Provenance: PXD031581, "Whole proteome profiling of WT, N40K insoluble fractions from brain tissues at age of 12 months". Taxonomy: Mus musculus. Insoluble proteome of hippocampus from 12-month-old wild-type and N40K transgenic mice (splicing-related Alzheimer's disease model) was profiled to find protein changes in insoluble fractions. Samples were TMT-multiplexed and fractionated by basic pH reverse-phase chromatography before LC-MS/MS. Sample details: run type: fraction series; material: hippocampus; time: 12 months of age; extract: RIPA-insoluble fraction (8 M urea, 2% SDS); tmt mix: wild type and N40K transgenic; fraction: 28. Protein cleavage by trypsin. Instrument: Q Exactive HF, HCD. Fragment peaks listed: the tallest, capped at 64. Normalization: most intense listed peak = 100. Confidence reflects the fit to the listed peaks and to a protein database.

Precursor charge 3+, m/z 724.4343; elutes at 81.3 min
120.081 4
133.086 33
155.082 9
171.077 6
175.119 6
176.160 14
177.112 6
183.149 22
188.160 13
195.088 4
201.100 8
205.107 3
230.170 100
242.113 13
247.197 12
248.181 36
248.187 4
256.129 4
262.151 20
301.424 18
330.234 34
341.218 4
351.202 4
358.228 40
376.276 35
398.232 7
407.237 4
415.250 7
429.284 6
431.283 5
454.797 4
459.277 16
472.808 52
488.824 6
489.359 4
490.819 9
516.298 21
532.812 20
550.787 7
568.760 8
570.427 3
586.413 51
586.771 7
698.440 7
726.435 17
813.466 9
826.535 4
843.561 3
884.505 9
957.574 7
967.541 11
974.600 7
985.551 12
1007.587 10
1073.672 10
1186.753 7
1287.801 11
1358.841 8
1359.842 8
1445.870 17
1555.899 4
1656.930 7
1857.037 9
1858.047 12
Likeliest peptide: [TMT6plex]-QTGPISATLVMTRPIK[TMT6plex], probable
Modified residues: a TMT 6/10/11-plex tag on the N-terminus and a TMT 6/10/11-plex tag on K16
Chemical formula: C91[13C]8H173N23[15N]2O26S
Monoisotopic mass: 2170.2913 Da
Share of listed intensity explained: 52%
Bonds covered: 13 of 15
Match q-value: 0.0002
Protein match: Fibulin-5 (Fbln5, Q9WVH9)
Location: 396-411
Neutral mass: 2170.281 Da
Order taken from the database: P4-I5, T12-R13
Ion assignments:
120.081 4 n/a
133.086 33 n/a
155.082 9 n/a
171.077 6 n/a
175.119 6 n/a
176.160 14 n/a
177.112 6 n/a
183.149 22 n/a
188.160 13 n/a
195.088 4 n/a
201.100 8 n/a
205.107 3 n/a
230.170 100 tag ion
242.113 13 n/a
247.197 12 n/a
248.181 36 n/a
248.187 4 n/a
256.129 4 internal TGP
262.151 20 n/a
301.424 18 n/a
330.234 34 a1
341.218 4 n/a
351.202 4 n/a
358.228 40 b1
376.276 35 y1
398.232 7 n/a
407.237 4 n/a
415.250 7 n/a
429.284 6 n/a
431.283 5 a2
454.797 4 n/a
459.277 16 b2
472.808 52 n/a
488.824 6 n/a
489.359 4 y2
490.819 9 n/a
516.298 21 b3
532.812 20 n/a
550.787 7 n/a
568.760 8 n/a
570.427 3 n/a
586.413 51 y3
586.771 7 n/a
698.440 7 a5
726.435 17 b5
813.466 9 b6
826.535 4 y5-NH3
843.561 3 y5
884.505 9 b7
957.574 7 y6-NH3
967.541 11 b8-H2O
974.600 7 y6
985.551 12 b8
1007.587 10 n/a
1073.672 10 y7
1186.753 7 y8
1287.801 11 y9
1358.841 8 y10
1359.842 8 y10 13C
1445.870 17 y11
1555.899 4 n/a
1656.930 7 n/a
1857.037 9 n/a
1858.047 12 n/a